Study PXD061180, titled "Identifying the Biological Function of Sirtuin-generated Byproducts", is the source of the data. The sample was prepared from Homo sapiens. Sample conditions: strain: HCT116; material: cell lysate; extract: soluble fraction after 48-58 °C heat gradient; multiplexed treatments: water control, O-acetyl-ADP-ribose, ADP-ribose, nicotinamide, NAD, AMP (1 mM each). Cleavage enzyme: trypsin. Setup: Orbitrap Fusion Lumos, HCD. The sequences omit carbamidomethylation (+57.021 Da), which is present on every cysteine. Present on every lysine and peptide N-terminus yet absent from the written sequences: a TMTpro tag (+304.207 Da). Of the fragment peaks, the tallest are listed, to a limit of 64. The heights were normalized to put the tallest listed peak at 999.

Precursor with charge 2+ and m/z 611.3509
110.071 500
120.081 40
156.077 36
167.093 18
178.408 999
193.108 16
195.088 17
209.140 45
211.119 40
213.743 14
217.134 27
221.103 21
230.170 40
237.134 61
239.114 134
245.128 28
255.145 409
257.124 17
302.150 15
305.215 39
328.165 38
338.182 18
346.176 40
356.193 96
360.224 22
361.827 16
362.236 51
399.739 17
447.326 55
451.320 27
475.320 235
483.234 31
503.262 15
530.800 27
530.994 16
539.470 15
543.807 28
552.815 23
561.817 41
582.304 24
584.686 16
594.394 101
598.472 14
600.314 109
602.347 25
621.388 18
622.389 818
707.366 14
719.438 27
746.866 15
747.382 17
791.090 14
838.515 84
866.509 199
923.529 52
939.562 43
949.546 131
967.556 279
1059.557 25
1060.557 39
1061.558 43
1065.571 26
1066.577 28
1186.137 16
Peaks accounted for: 255.145: y2, 356.193: y3, 503.262: y4, 600.314: y5, 747.382: y6, 362.236: b1, 475.320: b2, 622.389: b3, 719.438: b4, 866.509: b5, 967.556: b6, 552.815: b7 2+, 237.134: y2-H2O, 338.182: y3-H2O, 582.304: y5-H2O, 949.546: b6-H2O, 543.807: b7-H2O 2+, 447.326: a2, 594.394: a3, 838.515: a5, 939.562: a6, 602.347: parent-H2O 2+, 211.119: int. TH-CO, 217.134: int. FP-CO, 221.103: int. TH-H2O, 239.114: int. TH, 245.128: int. FP, 328.165: int. PFT-H2O, 346.176: int. PFT, 483.234: int. PFTH, 110.071: H immonium, 120.081: F immonium, 305.215: tag ion
Hits:
1. GLFPFTHV - 0.99
Elemental formula: C54[13C]7H89N11[15N]2O13 | Calculated monoisotopic mass: 1220.6878 Da | Precursor mass error: -0.5 ppm | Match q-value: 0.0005 | From protein: Crk-like protein (CRKL, P46109) | Protein positions: 284-291 | Organism: Homo sapiens | Precursor neutral mass: 1220.687 Da | Cleavage: one end was not made by the enzyme